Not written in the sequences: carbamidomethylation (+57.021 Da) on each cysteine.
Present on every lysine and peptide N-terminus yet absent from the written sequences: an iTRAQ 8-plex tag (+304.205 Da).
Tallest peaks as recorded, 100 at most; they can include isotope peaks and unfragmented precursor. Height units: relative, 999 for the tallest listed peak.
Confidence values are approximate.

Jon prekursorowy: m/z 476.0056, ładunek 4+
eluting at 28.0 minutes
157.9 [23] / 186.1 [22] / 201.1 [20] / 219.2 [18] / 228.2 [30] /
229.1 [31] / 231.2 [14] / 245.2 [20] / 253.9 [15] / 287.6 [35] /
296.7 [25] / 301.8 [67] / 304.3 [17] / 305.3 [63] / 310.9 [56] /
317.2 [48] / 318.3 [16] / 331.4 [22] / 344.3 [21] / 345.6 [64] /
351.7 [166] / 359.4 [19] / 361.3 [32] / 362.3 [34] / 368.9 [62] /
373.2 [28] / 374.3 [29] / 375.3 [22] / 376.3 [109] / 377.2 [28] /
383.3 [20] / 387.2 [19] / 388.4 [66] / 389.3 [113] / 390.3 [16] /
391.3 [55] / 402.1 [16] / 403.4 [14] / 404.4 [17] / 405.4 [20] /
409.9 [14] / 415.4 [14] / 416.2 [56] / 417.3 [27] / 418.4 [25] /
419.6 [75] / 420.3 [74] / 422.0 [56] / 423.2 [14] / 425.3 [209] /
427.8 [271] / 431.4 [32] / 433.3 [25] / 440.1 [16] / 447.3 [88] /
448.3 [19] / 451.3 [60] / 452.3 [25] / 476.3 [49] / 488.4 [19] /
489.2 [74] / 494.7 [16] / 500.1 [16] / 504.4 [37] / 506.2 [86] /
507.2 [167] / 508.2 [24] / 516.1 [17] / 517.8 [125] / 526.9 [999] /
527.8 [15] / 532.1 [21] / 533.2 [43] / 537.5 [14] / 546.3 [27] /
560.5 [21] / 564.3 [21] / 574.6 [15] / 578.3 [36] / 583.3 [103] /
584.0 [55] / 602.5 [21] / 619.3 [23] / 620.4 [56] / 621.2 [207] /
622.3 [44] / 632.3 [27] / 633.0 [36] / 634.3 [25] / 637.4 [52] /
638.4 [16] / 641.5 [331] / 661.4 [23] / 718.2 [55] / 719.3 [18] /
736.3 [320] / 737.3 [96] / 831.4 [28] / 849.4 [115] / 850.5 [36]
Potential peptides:
1. DSIKLDDDSER | 0.99
Matched intensity: 49%
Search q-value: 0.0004
Precursor neutral mass: 1899.993 Da
Peak identities: 526.9 b4++, 641.5 y8++, 736.3 y6, 425.3 y7++, 621.2 y5, 507.2 b2, 517.8 b4-H2O++, 849.4 y7, 583.3 b5++, 737.3 y6 isotope, 506.2 y4, 620.4 b3, 391.3 y3, 622.3 y5 isotope, 850.5 y7 isotope, 373.2 y3-H2O, 508.2 b2 isotope

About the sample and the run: The sample is from Rattus rattus. Recorded for this sample: material: INS-1E insulinoma cells; strain: INS-1E. The proteins had been digested by trypsin. Measured on LTQ Orbitrap Velos (CID). Fragment masses are of low resolution, good to about 0.5 m/z.